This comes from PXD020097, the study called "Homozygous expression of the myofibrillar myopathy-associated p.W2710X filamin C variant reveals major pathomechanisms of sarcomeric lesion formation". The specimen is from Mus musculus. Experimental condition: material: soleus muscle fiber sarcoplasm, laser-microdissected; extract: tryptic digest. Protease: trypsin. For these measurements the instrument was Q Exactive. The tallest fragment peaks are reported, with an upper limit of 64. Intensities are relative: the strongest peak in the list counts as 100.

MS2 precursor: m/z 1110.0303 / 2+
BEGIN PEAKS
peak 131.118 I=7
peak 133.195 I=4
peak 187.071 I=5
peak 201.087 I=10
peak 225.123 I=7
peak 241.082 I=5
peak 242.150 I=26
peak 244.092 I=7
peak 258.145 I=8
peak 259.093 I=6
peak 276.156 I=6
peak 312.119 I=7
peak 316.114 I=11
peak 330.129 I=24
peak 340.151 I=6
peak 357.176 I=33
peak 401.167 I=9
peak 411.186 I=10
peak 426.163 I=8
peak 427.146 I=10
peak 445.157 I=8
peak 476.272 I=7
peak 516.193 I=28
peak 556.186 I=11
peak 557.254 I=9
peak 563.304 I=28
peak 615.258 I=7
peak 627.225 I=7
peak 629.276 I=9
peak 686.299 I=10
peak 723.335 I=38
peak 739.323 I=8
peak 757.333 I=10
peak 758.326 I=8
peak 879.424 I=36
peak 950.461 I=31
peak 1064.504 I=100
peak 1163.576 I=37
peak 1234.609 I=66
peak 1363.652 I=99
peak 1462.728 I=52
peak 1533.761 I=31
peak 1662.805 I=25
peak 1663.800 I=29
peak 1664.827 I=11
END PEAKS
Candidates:
1. LQDAEEAVEAVNAK(fo)C(cam)SSLEK	0.90
Modified residues: formylation on K14 and carbamidomethylation on C15
Matched intensity: 88%
Neutral mass: 2218.046 Da
Labelled peaks: internal-DA (187.071), internal-AE (201.087), b2-NH3 (225.123), internal-EE-H2O (241.082), b2 (242.150), internal-QD (244.092), y2-H2O (258.145), internal-EE (259.093), y2 (276.156), internal-AEE-H2O (312.119), internal-DAE (316.114), internal-AEE (330.129), b3-NH3 (340.151), b3 (357.176), internal-AEEA (401.167), b4-NH3 (411.186), internal-DAEE (445.157), y4 (476.272), b5 (557.254), y5 (563.304), b6 (686.299), y6 (723.335), b7-H2O (739.323), b7 (757.333), y7 (879.424), y8 (950.461), y9 (1064.504), y10 (1163.576), y11 (1234.609), y12 (1363.652), y13 (1462.728), y14 (1533.761), y15 (1662.805), y15 iso1 (1663.800)